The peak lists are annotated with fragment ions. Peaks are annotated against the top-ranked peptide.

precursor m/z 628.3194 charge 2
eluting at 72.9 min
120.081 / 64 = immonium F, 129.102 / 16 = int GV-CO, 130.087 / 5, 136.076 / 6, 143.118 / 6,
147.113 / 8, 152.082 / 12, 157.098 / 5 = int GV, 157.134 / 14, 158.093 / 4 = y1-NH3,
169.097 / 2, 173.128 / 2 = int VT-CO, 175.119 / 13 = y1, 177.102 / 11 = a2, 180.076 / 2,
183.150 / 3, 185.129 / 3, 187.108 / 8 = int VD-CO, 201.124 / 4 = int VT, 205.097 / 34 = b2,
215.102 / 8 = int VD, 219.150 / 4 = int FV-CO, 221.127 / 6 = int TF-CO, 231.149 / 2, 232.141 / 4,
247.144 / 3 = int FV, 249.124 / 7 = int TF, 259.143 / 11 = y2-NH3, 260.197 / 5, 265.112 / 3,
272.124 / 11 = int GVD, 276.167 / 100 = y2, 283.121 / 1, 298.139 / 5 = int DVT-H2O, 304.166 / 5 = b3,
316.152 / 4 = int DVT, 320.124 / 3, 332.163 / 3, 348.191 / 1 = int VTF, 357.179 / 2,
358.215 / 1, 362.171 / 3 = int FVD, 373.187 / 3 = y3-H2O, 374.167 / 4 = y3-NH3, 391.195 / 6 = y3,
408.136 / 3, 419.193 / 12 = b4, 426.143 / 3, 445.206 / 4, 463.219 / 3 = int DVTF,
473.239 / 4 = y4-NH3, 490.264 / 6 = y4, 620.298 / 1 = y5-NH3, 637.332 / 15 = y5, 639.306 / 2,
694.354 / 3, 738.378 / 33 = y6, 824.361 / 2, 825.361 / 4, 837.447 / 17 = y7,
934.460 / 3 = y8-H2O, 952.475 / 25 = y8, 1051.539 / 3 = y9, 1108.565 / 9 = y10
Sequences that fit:
#1 FGVDVTFVDTR, 99%
Modified residues: none | Chemical formula: C57H86N14O18 | Monoisotopic mass: 1254.6245 Da | Precursor error: -0.2 ppm | Share of listed intensity explained: 82% | Backbone bonds with an ion: 10 of 10 | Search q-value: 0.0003 | Protein: L-methionine gamma-lyase (megL, Q73KL7) | Order not fixed by the main ion series: none

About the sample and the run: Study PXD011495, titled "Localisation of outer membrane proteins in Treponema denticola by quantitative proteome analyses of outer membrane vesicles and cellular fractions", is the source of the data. Taxon: Treponema denticola ATCC 35405. Sample details: strain: ATCC 35405. Proteins were subjected to digestion with trypsin. Instrument = Q Exactive; fragmentation = HCD.